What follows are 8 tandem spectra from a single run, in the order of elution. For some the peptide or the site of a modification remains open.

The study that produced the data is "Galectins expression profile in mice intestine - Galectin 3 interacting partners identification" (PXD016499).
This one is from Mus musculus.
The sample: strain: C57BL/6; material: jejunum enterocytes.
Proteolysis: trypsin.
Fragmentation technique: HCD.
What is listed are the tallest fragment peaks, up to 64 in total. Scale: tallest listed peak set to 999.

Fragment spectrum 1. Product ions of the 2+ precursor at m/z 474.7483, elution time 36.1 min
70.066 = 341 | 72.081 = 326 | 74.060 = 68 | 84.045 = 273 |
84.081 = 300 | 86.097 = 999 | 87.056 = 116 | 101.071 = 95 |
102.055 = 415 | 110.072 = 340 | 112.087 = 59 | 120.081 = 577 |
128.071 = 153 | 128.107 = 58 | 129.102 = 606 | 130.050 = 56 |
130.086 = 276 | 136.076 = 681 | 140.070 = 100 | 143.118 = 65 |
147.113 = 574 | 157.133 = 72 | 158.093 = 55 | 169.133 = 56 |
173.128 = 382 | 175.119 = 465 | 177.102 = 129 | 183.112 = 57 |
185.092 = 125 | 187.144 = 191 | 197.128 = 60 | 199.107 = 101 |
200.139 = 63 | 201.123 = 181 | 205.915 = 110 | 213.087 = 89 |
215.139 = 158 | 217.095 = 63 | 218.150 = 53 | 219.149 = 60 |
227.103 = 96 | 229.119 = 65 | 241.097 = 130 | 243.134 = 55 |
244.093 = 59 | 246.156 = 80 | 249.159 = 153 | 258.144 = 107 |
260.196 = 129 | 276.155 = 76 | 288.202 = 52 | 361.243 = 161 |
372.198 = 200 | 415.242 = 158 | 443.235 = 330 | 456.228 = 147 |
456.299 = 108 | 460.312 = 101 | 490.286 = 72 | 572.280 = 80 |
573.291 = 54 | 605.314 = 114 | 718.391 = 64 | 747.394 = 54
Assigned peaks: {"immonium T": 74.060, "immonium E-H2O": 84.045, "immonium K-NH3": 84.081, "immonium L/I": 86.097, "a1": 102.055, "y1-H2O": 129.102, "y1-NH3": 130.086, "y1": 147.113, "b2-H2O": 213.087, "y2-H2O": 258.144, "y2": 276.155, "y4": 490.286, "y5": 605.314, "y6": 718.391}
Peptide call: ETLDTLEK (prob. 90%)
Precursor error: +1.0 ppm
Matched intensity: 35%
Residues the ladder does not order: E1-T2, T5-L6
Probably mixed in: RTNAENEFVTIK/3 at m/z 474.58, with y2 260.196, y3 361.243, b3 372.198, b4 443.235, y4 460.312, b5 572.280

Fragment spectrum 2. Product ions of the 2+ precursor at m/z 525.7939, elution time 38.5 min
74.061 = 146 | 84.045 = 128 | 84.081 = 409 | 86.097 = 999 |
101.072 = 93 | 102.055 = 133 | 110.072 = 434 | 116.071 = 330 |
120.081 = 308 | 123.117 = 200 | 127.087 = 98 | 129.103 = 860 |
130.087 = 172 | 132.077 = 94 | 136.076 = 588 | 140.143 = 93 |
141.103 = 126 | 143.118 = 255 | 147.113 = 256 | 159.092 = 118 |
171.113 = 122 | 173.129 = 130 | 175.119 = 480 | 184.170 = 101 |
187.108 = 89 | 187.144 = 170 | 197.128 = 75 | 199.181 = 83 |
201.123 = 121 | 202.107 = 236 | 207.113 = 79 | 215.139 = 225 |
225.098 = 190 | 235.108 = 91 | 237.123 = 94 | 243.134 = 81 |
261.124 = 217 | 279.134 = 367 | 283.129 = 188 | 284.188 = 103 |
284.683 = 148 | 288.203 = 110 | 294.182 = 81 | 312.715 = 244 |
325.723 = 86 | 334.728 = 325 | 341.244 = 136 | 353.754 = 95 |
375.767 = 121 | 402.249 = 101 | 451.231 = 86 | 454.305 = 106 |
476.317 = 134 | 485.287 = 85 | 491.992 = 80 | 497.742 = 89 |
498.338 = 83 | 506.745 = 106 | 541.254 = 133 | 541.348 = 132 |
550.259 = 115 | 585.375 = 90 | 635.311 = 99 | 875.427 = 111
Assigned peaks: no ion series assigned
Peptide call: unassigned

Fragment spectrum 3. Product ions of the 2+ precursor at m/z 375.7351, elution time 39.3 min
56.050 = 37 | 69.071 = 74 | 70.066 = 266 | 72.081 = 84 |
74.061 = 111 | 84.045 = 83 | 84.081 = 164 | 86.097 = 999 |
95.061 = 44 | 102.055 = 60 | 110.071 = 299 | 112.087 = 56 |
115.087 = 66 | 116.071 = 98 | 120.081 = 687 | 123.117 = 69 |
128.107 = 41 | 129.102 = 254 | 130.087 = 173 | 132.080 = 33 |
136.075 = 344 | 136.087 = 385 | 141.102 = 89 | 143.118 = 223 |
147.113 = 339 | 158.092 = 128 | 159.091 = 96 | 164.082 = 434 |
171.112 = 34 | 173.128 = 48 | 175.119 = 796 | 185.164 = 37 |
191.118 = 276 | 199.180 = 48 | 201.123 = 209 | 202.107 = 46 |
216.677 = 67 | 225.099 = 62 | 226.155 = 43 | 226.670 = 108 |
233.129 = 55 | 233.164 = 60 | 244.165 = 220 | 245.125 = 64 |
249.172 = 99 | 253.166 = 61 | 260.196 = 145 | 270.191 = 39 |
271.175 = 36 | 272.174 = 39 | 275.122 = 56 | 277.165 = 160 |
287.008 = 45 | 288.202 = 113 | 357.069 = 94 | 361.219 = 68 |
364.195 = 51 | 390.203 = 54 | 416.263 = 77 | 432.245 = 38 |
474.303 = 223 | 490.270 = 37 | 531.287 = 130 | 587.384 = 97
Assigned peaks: no ion series assigned
Peptide call: not identified

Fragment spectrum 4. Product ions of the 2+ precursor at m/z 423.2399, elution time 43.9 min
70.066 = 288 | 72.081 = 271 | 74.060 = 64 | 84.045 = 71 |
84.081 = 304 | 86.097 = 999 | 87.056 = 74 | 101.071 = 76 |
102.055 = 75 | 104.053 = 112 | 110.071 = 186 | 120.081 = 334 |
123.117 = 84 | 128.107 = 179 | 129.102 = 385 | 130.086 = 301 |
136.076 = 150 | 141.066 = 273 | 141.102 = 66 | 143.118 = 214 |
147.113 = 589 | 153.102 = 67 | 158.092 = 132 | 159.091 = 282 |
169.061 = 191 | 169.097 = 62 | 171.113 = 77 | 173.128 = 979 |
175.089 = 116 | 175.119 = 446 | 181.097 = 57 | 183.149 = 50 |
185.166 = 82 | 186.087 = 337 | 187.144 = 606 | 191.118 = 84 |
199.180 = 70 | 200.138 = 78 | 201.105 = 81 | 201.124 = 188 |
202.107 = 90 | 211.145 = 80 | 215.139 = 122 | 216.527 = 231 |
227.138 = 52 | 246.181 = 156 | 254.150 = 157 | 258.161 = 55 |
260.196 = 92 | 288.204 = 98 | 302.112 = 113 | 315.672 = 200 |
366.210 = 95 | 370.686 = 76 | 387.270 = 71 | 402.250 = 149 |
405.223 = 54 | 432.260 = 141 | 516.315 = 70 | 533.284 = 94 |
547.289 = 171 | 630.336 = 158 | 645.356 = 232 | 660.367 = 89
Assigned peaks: {"immonium V": 72.081, "immonium E-H2O": 84.045, "immonium L/I": 86.097, "immonium E": 102.055, "y1-NH3": 158.092, "a2": 173.128, "y1": 175.119, "b2": 201.124, "y2": 288.204, "y3": 387.270, "y4": 516.315, "y5": 645.356}
Peptide call: SIEEVLR (prob. 35%) / SLEEVLR (prob. 35%) / another sequence or form (prob. 30%)
Mass alone cannot separate the I and L versions.

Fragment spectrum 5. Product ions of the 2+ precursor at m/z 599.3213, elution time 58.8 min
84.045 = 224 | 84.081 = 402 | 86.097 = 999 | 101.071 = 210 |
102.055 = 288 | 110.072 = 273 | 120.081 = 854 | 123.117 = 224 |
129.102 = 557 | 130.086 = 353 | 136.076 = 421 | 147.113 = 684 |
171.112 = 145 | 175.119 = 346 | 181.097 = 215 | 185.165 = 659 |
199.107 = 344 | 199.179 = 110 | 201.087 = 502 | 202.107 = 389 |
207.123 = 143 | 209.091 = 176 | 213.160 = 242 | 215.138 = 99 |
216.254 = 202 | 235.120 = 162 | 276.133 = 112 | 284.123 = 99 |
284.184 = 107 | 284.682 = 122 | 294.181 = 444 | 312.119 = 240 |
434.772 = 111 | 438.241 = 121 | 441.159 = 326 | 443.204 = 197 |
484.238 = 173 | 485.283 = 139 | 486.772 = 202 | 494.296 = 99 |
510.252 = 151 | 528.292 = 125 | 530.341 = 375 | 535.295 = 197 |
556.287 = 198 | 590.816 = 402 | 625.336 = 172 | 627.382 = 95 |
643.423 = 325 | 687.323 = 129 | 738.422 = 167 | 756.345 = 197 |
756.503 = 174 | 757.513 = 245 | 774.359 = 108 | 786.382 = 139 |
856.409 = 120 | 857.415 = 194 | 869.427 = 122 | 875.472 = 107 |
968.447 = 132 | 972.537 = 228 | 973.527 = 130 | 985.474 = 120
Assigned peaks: no ion series assigned
Peptide call: unidentified

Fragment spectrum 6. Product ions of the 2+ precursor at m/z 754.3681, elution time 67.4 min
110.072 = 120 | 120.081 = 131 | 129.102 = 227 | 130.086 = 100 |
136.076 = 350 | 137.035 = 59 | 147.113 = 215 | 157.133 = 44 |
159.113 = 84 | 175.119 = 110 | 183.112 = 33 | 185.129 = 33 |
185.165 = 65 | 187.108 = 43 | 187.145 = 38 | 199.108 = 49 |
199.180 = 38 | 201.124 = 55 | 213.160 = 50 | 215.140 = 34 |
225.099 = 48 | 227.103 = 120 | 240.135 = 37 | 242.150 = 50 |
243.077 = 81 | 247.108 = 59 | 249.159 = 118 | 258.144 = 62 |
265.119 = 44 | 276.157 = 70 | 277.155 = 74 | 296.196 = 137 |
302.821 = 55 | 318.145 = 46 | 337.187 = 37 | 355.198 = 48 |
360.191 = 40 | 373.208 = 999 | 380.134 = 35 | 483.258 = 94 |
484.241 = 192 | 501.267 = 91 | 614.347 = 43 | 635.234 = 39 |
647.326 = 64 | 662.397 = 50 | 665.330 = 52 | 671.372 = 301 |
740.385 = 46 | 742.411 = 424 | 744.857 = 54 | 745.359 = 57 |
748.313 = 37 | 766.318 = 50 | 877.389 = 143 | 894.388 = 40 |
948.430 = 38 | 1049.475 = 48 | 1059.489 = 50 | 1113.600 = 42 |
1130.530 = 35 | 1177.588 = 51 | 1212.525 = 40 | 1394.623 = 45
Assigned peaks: no ion series assigned
Peptide call: unknown

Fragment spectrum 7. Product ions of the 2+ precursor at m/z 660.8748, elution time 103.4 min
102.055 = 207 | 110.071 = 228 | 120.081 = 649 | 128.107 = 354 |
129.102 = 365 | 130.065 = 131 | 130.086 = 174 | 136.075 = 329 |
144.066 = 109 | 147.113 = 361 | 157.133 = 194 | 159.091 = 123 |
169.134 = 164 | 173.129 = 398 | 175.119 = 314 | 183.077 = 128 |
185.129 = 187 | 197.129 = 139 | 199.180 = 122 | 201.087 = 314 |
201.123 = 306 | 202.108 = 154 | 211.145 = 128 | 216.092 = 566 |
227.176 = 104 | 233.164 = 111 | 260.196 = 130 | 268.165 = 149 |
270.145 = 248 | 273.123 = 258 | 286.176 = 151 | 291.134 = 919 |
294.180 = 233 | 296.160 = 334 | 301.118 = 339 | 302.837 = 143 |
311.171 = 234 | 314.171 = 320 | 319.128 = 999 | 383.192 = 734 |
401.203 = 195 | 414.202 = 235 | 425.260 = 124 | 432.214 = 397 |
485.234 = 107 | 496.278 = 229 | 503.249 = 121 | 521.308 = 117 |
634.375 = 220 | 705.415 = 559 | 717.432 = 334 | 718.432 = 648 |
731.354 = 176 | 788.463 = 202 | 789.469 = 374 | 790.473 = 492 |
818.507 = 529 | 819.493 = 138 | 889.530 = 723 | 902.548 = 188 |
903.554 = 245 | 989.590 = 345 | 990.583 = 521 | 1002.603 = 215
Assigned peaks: no ion series assigned
Peptide call: not identified

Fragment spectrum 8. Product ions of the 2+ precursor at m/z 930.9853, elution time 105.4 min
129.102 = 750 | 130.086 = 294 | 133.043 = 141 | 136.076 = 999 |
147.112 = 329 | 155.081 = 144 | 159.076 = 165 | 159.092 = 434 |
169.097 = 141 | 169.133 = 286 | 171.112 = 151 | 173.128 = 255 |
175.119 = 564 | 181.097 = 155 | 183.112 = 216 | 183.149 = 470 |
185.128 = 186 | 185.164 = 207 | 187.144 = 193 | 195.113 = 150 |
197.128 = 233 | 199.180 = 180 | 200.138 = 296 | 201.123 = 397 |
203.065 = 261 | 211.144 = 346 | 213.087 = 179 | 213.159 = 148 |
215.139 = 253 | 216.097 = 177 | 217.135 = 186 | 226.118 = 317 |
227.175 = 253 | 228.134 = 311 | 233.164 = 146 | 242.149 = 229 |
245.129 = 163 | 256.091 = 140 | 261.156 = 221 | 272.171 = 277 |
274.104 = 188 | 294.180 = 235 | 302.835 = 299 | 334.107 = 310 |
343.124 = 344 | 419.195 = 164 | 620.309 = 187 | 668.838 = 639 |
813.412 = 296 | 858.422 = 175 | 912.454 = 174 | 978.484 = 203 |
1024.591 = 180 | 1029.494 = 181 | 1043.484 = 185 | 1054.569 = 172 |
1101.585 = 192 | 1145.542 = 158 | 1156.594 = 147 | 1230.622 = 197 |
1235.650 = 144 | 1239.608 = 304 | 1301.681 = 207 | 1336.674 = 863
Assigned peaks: {"y1-H2O": 129.102, "y1-NH3": 130.086, "y1": 147.112, "y2": 261.156, "b3": 334.107, "b9-H2O": 912.454, "y12": 1301.681}
Peptide call: MSDILAEGITIVEDINK (prob. 30%) / another sequence or form (prob. 70%)